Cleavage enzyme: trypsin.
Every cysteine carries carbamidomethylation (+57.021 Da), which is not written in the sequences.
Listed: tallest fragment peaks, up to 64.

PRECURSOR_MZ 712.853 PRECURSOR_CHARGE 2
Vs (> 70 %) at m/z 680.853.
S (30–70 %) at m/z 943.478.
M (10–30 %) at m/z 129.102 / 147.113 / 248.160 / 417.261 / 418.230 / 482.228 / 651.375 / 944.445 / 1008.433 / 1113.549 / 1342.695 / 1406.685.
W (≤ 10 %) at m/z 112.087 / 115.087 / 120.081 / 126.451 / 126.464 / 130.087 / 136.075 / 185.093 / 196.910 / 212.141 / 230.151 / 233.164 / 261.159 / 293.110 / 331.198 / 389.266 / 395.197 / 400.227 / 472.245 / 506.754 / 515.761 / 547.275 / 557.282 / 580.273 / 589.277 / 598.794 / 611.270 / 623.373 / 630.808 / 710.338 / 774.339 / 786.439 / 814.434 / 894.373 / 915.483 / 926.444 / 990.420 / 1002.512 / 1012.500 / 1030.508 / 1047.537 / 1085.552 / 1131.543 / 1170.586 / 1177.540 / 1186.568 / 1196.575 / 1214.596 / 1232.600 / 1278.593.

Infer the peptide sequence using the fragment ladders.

Converting the precursor at m/z 712.853 (2+) to neutral mass gives 1423.691 Da.

y series from the C-terminal end, starting value H2O + H+ (19.018):
y1 147.113: +128.095 = K
y2 248.160: +101.047 = T
y3 395.197: +147.037 = M(+15.99)
y4 482.228: +87.031 = S
y5 611.270: +129.042 = E
y6 774.339: +163.069 = Y
Delta (MH+ - last y): 650.36 = a stretch of undetermined residues

The b ions, taken from the N-terminus, build up from a proton (1.007):
b2 261.159: +260.152 = a gap that could be F + L/I
b3 417.261: +156.102 = R
b5 651.375: +234.114 = a gap that could be A + Y, or F + S, or H + P
b6 814.434: +163.059 = Y
b7 943.478: +129.044 = E
b8 1030.508: +87.030 = S
b9 1177.540: +147.032 = M(+15.99)
b10 1278.593: +101.053 = T
End of the b ladder to MH+ - H2O: 128.10 = K

Reading, N- to C-terminus: <260.152>R<234.114>YESM[Oxidation]TK (unresolved stretches are given as masses).

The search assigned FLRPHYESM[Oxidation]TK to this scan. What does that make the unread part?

260.152 Da is FL, whose residues add up to 260.152.
234.114 Da is PH, whose residues add up to 234.112.
Whole peptide: calculated 1423.692 Da, measured 1423.691.

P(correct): 0.99
Peak identities: Imm-R-NH3 = 112.087; Imm-F = 120.081; y1-H2O = 129.102; y1-NH3 = 130.087; Imm-Y = 136.075; y1 = 147.113; y2-H2O = 230.151; a2 = 233.164; y2 = 248.160; b2 = 261.159; y3-CH4SO = 331.198; a3 = 389.266; y3 = 395.197; b3 = 417.261; y4-CH4SO = 418.230; b7++ = 472.245; y4 = 482.228; b8-H2O++ = 506.754; b8++ = 515.761; y5-CH4SO = 547.275; b9-H2O++ = 580.273; b9++ = 589.277; y5 = 611.270; a5 = 623.373; y10-NH3++ = 630.808; b5 = 651.375; precursor-CH4SO++ = 680.853; y6-CH4SO = 710.338; y6 = 774.339; a6 = 786.439; b6 = 814.434; y7-NH3 = 894.373; a7 = 915.483; b7-NH3 = 926.444; b7 = 943.478; y8-CH4SO = 944.445; a8 = 1002.512; b8-H2O = 1012.500; b8 = 1030.508; b9-CH4SO = 1113.549; b9 = 1177.540; b10-CH4SO = 1214.596; b10 = 1278.593